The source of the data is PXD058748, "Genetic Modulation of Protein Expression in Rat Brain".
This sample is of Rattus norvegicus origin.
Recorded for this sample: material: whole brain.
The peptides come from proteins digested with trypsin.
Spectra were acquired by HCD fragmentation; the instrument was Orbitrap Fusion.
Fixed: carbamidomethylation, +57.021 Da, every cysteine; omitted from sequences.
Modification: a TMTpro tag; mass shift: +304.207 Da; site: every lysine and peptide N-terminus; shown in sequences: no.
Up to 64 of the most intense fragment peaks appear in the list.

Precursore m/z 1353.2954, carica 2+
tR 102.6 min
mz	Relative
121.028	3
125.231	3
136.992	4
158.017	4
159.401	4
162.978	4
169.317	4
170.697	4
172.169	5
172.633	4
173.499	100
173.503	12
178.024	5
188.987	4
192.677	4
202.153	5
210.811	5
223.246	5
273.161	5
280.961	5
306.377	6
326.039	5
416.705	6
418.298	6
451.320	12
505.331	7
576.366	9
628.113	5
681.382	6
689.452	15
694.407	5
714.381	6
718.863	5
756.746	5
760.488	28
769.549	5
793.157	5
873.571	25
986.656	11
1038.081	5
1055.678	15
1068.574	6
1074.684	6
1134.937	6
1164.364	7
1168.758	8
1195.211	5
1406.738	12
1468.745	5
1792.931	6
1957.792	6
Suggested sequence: LSALALLSLLPSDNSVIQDK (prob. 99%)
Monoisotopic mass: 2704.5872 Da
Backbone bonds with an ion: 10 of 19
Residues whose order the peaks leave open: S8-L10, P11-I17, Q18-D19
Explained peaks: [(451.320, "y1"), (694.407, "y3"), (1406.738, "y10"), (418.298, "b1"), (505.331, "b2"), (576.366, "b3"), (689.452, "b4"), (760.488, "b5"), (873.571, "b6"), (986.656, "b7"), (1055.678, "b8-H2O"), (1168.758, "b9-H2O")]